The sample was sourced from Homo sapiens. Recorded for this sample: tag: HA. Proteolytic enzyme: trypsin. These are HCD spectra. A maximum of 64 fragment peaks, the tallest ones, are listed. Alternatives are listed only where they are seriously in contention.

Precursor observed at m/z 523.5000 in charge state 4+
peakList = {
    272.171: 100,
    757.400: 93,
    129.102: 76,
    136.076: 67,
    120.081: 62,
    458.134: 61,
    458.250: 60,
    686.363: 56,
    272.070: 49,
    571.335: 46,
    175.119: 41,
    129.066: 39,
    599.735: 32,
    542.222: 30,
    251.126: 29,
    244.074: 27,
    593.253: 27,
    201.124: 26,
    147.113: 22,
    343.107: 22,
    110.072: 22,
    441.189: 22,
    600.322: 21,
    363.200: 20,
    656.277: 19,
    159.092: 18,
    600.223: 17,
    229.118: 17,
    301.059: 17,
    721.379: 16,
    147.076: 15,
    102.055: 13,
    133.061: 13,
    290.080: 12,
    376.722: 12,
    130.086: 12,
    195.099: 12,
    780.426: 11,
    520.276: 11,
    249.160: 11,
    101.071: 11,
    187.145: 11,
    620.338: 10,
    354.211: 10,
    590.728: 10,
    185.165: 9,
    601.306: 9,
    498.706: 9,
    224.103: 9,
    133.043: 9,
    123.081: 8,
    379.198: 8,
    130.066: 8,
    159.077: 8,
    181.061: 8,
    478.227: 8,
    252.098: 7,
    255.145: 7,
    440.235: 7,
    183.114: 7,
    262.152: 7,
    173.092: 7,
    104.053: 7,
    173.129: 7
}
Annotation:
- 175.119: y1
- 262.152: y2
- 363.200: y3
- 478.227: y4
- 593.253: y5
- 441.189: y7^2+
- 498.706: y8^2+
- 542.222: y9^2+
- 599.735: y10^2+
- 656.277: y11^2+
- 520.276: b4
- 780.426: b6
- 590.728: y10-H2O^2+
- 249.160: a2
- 120.081: Imm-F
- 133.043: Imm-C(cam)
- 136.076: Imm-Y
Candidates:
#1 IYKDIFLDSDC[+57.0215]KDDTSR	99%
Mods: carbamidomethylation on C11; Elemental formula: C89H139N23O33S; Precursor error: +3.9 ppm; Explained intensity: 27%; Backbone bonds with an ion: 11 of 16; Organism: Homo sapiens; Precursor neutral mass: 2089.971 Da; Order not shown by the fragments: I1-D4, I5-F6, C11-K12